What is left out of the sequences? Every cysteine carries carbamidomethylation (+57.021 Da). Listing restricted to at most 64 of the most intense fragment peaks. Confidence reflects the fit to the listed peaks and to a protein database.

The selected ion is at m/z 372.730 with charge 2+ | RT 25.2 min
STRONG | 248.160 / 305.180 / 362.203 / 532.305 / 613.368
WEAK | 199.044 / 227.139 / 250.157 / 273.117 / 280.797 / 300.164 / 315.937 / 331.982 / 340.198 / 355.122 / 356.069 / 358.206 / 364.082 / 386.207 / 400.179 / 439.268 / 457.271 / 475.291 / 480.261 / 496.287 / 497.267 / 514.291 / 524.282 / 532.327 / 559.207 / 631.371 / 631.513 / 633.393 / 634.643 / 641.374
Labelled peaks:
* 532.305 = y5
* 613.368 = y6-H2O
* 248.160 = y2
* 305.180 = y3
* 631.371 = y6
* 514.291 = y5-H2O
Candidate: LVQVGTK - 80%
Measured neutral mass: 743.445 Da

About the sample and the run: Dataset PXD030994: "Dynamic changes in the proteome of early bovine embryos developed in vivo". Sample organism: Bos taurus. Cleavage enzyme: trypsin. Data acquired on timsTOF Pro.